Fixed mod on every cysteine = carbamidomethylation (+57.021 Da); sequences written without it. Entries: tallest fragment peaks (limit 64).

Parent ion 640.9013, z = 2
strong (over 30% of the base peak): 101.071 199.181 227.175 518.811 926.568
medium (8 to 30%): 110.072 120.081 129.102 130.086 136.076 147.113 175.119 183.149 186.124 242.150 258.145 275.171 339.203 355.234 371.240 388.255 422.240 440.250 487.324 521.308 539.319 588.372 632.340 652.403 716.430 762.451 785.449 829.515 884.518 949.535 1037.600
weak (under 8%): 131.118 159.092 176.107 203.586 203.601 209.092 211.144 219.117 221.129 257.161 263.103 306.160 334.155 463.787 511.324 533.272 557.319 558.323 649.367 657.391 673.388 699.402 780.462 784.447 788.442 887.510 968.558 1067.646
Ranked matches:
#1 LLQPLQTVIQK - 0.99
Molecular formula: C59H105N15O16
Calculated monoisotopic mass: 1279.7864 Da
Precursor mass error: +1.3 ppm
Protein match: Glomulin (GLMN, Q92990)
Organism: Homo sapiens
Precursor neutral mass: 1279.788 Da
Order taken from the database: none
Interpreted peaks: y1+ 147.113; y2+ 275.171; y3+ 388.255; y4+ 487.324; y5+ 588.372; y6+ 716.430; y7+ 829.515; y8+ 926.568; y8++ 463.787; b2+ 227.175; b3+ 355.234; y1-H2O+ 129.102; y1-NH3+ 130.086; y2-H2O+ 257.161; y2-NH3+ 258.145; y6-NH3+ 699.402; y9-NH3+ 1037.600; y9-H2O++ 518.811; a2+ 199.181; internal PL-CO 183.149; internal PL 211.144; internal LQ 242.150; internal LQP 339.203; internal PLQT 440.250; internal PLQTV 539.319; internal PLQTVI 652.403; immonium Q 101.071

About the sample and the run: Species of origin: Homo sapiens. The sample: strain: HEK293; material: cells; method: SILAC labelling; fraction: 14. The spectra were recorded with HCD fragmentation.